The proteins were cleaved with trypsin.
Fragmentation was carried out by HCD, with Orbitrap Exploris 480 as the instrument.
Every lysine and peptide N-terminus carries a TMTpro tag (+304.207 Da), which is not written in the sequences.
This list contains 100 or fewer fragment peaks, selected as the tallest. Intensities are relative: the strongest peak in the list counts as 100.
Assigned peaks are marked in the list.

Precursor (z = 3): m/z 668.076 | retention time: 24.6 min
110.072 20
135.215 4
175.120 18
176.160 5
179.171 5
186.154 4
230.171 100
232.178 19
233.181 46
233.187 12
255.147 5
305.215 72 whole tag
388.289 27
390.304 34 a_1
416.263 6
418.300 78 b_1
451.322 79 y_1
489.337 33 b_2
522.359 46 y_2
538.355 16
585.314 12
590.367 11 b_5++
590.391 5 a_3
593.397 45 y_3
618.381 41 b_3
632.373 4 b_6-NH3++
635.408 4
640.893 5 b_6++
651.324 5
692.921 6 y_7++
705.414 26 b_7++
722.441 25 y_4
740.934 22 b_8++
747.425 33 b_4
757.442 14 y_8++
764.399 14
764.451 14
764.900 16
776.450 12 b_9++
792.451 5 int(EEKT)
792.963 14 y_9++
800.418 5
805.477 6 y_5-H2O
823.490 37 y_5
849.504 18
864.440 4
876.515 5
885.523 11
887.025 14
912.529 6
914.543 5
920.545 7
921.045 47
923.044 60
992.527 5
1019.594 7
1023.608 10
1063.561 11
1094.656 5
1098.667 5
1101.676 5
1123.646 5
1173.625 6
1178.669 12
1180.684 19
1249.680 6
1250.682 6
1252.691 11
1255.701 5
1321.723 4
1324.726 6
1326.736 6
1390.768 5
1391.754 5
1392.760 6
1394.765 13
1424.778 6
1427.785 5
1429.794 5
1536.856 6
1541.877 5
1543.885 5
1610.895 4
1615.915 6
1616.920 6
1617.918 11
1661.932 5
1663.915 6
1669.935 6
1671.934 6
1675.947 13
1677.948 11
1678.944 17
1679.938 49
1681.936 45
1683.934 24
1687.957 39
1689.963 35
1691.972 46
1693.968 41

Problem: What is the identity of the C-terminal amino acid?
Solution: Lysine, written K.

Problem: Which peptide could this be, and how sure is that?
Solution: LAEEKTEAAK, confident, 99%